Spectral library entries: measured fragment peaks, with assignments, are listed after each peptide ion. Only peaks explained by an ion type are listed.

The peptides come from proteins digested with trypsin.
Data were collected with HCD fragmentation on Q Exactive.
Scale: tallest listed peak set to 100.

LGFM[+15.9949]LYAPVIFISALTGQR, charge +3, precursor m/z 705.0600
157.133 12 int(AL-CO)
158.092 7 y1-NH3
169.133 10 int(PV-CO)
171.113 4 b2
173.128 7 int(IS-CO)
175.119 24 y1
183.112 3 int(IS-H2O)
185.128 4 int(AL)
185.165 7 int(VI-CO)
186.087 6 int(GQ)
197.128 14 int(PV)
201.123 12 int(IS)
205.097 8 int(GF)
213.159 12 int(VI)
215.139 17 int(LT)
233.164 19 int(IF-CO)
261.159 12 int(IF)
268.165 7 int(APV)
310.212 7 int(PVI)
318.180 3 b3
352.132 4 int(GFM[+15.9949])
360.198 26 y3
444.219 4 y4-NH3
457.281 4 int(PVIF)
461.246 38 y4
465.214 4 b4
574.330 32 y5
578.299 6 b5
645.367 29 y6
677.364 3 b6-CH4SO
714.384 3 y7-H2O
732.399 100 y7
741.367 3 b6
748.402 9 b7-CH4SO
784.405 8 a7
794.391 3 b7-H2O
812.400 34 b7
845.484 34 y8
944.524 3 b9-CH4SO
992.552 27 y9
1008.520 36 b9
1105.635 4 y10
1121.604 12 b10
1268.670 3 b11
1269.669 4 b11 13C
Chance of being right: 90%